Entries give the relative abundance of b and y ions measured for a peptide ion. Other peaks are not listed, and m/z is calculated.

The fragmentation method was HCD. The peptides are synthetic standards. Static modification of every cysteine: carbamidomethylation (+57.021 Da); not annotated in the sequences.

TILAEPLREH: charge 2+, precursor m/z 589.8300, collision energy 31
156.077 40.0% (y1)
215.139 82.0% (b2)
285.119 2.0% (y2)
326.182 10.0% (y5(2+))
328.223 31.0% (b3)
390.704 4.0% (y6(2+))
399.260 10.0% (b4)
426.222 9.0% (y7(2+))
441.220 3.0% (y3)
482.764 43.0% (y8(2+))
528.303 3.0% (b5)
539.306 5.0% (y9(2+))
554.305 4.0% (y4)
651.357 100.0% (y5)
780.400 37.0% (y6)
851.437 71.0% (y7)
964.521 84.0% (y8)
1023.583 6.0% (b9)

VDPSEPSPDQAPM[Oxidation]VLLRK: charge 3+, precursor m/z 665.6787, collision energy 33
147.113 2.0% (y1)
215.103 20.0% (b2)
303.214 10.0% (y2)
312.155 2.0% (b3)
388.247 2.0% (y6(2+))
399.187 2.0% (b4)
416.298 10.0% (y3)
436.773 64.0% (y7(2+))
472.292 6.0% (y8(2+))
528.230 7.0% (b5)
529.382 19.0% (y4)
536.321 7.0% (y9(2+))
593.834 3.0% (y10(2+))
628.450 16.0% (y5)
642.361 79.0% (y11(2+))
685.877 21.0% (y12(2+))
734.403 100.0% (y13(2+))
775.486 8.0% (y6)
798.924 6.0% (y14(2+))
842.440 12.0% (y15(2+))
872.539 75.0% (y7)
890.967 14.0% (y16(2+))
943.576 16.0% (y8)
1071.634 9.0% (y9)
1186.661 4.0% (y10)
1283.714 11.0% (y11)
1370.746 2.0% (y12)
1467.799 5.0% (y13)

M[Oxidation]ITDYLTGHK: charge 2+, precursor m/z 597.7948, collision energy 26
147.113 4.0% (y1)
261.127 33.0% (b2)
284.172 3.0% (y2)
341.193 7.0% (y3)
362.174 9.0% (b3)
442.241 10.0% (y4)
467.735 5.0% (y8(2+))
477.201 7.0% (b4)
524.277 1.0% (y9(2+))
555.325 10.0% (y5)
640.265 3.0% (b5)
718.388 14.0% (y6)
753.349 2.0% (b6)
833.415 21.0% (y7)
934.463 100.0% (y8)
1047.547 6.0% (y9)

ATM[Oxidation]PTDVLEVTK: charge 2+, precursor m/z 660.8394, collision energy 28
147.113 2.0% (y1)
173.092 3.0% (b2)
248.160 6.0% (y2)
320.127 6.0% (b3)
347.229 4.0% (y3)
476.271 5.0% (y4)
501.279 7.0% (y9(2+))
574.797 22.0% (y10(2+))
589.356 6.0% (y5)
625.321 2.0% (y11(2+))
688.424 4.0% (y6)
803.451 6.0% (y7)
904.499 6.0% (y8)
1001.551 100.0% (y9)
1148.587 5.0% (y10)

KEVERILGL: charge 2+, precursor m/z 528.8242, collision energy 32
132.102 6.0% (y1)
189.123 11.0% (y2)
258.145 5.0% (b2)
302.207 4.0% (y3)
321.682 5.0% (b5(2+))
357.213 3.0% (b3)
378.224 5.0% (b6(2+))
434.766 14.0% (b7(2+))
463.277 5.0% (b8(2+))
571.393 10.0% (y5)
642.357 5.0% (b5)
700.435 23.0% (y6)
755.441 5.0% (b6)
799.504 88.0% (y7)
868.525 5.0% (b7)
925.547 3.0% (b8)
928.546 100.0% (y8)

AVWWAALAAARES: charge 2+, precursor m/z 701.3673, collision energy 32
171.113 8.0% (b2)
357.192 30.0% (b3)
391.194 10.0% (y3)
462.231 15.0% (y4)
533.268 34.0% (y5)
543.271 8.0% (b4)
584.325 2.0% (b11(2+))
604.305 56.0% (y6)
614.309 8.0% (b5)
685.346 8.0% (b6)
717.389 40.0% (y7)
788.426 75.0% (y8)
798.430 3.0% (b7)
859.463 100.0% (y9)
869.467 1.0% (b8)
940.504 2.0% (b9)
1045.542 50.0% (y10)
1167.642 2.0% (b11)
1231.622 11.0% (y11)

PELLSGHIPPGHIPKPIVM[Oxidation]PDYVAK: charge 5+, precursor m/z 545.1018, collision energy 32
147.113 23.0% (y1)
218.150 24.0% (y2)
227.103 35.0% (b2)
317.218 9.0% (y3)
340.187 20.0% (b3)
346.684 15.0% (y6(2+))
367.695 77.0% (b7(2+))
412.556 34.0% (b12(3+))
424.237 21.0% (b8(2+))
450.251 8.0% (b13(3+))
453.271 6.0% (b4)
458.588 2.0% (y12(3+))
472.764 7.0% (b9(2+))
480.282 26.0% (y4)
540.303 4.0% (b5)
541.969 2.0% (y14(3+))
549.801 30.0% (b11(2+))
574.805 40.0% (y10(2+))
593.327 5.0% (y16(3+))
595.309 12.0% (y5)
597.324 11.0% (b6)
618.330 26.0% (b12(2+))
625.678 26.0% (y17(3+))
638.852 6.0% (y11(2+))
674.872 6.0% (b13(2+))
677.380 2.0% (b19(3+))
687.378 23.0% (y12(2+))
692.361 100.0% (y6)
734.383 57.0% (b7)
743.921 2.0% (y13(2+))
748.073 3.0% (b21(3+))
839.397 17.0% (y7)
847.467 41.0% (b8)
875.480 3.0% (y24(3+))
938.013 5.0% (y17(2+))
938.465 16.0% (y8)
1098.594 11.0% (b11)
1148.602 31.0% (y10)
1373.750 4.0% (y12)

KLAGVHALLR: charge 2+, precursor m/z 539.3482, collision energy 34
175.119 29.7% (y1)
242.186 9.5% (b2)
288.203 6.8% (y2)
305.195 18.9% (y5(2+))
313.223 9.5% (b3)
354.729 2.7% (y6(2+))
370.245 1.4% (b4)
383.240 9.5% (y7(2+))
401.287 8.1% (y3)
418.759 43.2% (y8(2+))
452.292 1.4% (b9(2+))
469.313 6.8% (b5)
472.324 21.6% (y4)
475.301 17.6% (y9(2+))
606.372 2.7% (b6)
609.383 45.9% (y5)
708.452 8.1% (y6)
765.473 37.8% (y7)
836.510 100.0% (y8)
903.577 1.4% (b9)
949.594 40.5% (y9)